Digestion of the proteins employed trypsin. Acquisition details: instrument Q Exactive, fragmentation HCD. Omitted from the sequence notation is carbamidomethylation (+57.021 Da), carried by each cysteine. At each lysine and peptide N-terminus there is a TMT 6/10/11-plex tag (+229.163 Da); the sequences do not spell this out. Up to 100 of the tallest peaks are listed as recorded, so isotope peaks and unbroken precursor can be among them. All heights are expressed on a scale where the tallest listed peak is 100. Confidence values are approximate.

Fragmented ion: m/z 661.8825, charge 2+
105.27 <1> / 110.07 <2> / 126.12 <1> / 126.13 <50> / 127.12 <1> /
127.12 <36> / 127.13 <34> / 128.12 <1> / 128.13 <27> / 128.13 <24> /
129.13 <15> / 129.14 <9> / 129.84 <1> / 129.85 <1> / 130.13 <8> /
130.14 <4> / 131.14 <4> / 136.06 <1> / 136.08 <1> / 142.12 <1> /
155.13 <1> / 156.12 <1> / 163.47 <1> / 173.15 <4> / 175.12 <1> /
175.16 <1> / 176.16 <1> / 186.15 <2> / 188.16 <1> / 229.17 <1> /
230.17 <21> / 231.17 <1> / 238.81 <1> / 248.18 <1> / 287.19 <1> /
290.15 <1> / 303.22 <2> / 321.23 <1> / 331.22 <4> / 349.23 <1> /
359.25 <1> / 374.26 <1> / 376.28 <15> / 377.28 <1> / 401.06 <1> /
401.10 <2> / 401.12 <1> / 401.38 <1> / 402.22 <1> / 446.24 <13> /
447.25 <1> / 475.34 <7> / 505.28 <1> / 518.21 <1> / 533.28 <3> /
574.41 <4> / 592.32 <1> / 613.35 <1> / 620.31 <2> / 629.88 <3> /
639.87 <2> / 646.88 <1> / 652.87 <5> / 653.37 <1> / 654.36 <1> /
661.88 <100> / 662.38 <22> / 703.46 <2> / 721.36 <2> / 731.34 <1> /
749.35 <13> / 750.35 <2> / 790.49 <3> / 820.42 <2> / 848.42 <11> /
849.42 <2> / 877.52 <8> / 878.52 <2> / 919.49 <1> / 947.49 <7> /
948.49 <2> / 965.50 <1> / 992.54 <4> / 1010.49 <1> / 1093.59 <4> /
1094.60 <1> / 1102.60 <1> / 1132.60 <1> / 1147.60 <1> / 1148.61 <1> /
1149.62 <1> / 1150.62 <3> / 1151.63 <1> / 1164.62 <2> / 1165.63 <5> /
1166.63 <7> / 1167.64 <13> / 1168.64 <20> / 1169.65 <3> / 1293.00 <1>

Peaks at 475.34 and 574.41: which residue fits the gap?
A residue mass of 99.07, that of valine (V), matches the observed gap of 99.07.

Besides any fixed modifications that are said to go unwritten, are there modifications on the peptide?
No.

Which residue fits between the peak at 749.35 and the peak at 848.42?
Observed difference: 99.07. Matching residue: valine (V). Residue mass: 99.07.

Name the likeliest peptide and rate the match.
TDSSEVVK
Estimated probability: 99%

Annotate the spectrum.
reporter ion (126.12), reporter ion (126.13), reporter ion (127.12), reporter ion (127.12), reporter ion (127.13), reporter ion (128.12), reporter ion (128.13), reporter ion (128.13), reporter ion (129.13), reporter ion (129.14), reporter ion (130.13), reporter ion (130.14), reporter ion (131.14), tag ion (230.17), tag ion isotope (231.17), a1 (303.22), b1 (331.22), y1-17 (359.25), y1 (376.28), y1 isotope (377.28), b2 (446.24), b2 isotope (447.25), y2 (475.34), a3 (505.28), b3 (533.28), y3 (574.41), a4 (592.32), b4 (620.31), precursor-18^2+ (652.87), precursor-18^2+ isotope (653.37), precursor^2+ (661.88), precursor^2+ isotope (662.38), y4 (703.46), a5 (721.36), b5-18 (731.34), b5 (749.35), b5 isotope (750.35), y5 (790.49), a6 (820.42), b6 (848.42), b6 isotope (849.42), y6 (877.52), y6 isotope (878.52), a7 (919.49), b7 (947.49), b7 isotope (948.49), y7 (992.54)